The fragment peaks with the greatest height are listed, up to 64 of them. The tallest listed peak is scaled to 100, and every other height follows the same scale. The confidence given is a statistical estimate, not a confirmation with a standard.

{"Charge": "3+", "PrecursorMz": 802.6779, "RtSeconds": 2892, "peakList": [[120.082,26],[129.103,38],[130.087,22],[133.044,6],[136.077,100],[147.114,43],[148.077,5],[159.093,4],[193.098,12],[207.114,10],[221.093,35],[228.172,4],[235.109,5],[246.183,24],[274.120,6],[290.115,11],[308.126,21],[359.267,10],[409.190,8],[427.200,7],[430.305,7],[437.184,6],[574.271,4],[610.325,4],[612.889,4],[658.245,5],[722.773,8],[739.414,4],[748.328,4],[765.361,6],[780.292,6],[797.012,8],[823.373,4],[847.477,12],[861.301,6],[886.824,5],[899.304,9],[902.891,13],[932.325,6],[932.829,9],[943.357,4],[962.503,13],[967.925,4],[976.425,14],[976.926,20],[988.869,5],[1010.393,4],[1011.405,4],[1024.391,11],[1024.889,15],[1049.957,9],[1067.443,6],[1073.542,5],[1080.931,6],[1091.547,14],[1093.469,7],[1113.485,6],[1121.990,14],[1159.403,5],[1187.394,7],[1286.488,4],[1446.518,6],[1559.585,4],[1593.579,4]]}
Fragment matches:
mz,ion
147.114,y1 +K
246.183,y2 +V
359.267,y3 +L
430.305,y4 +A
847.477,y8
962.503,y9 +D
1091.547,y10 +E
610.325,y11++ +K
902.891,y16++
976.425,y17++ +F
1049.957,y18++ +F
1093.469,y19++ +S
1121.990,y20++ +G
748.328,y20+++
221.093,b2 +YG
308.126,b3 +S
899.304,b7
1187.394,b10 +C[Carbamidomethyl]GA
658.245,b11++ +K
722.773,b12++ +E
780.292,b13++ +D
932.325,b16++ +GSC[Carbamidomethyl]
988.869,b17++ +L
1024.391,b18++ +A
1080.931,b19++ +L
129.103,y1-H2O
130.087,y1-NH3
228.172,y2-H2O
1073.542,y10-H2O
290.115,b3-H2O
437.184,b4-H2O
193.098,a2
1159.403,a10
797.012,precursor-NH3+++
207.114,int(SF-CO)
235.109,int(SF)
120.082,imm(F)
133.044,imm(C(cam))
136.077,imm(Y)
932.829,b16++ isotope
976.926,y17++ isotope
1024.889,b18++ isotope
Ranking:
#1 YGSFFC[Carbamidomethyl]DC[Carbamidomethyl]GAKEDGSC[Carbamidomethyl]LALVK with a sodium ion in place of a proton (+21.982 Da); the site is not settled [90%]

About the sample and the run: Protease used: trypsin. Acquisition: HCD on Orbitrap Exploris 480.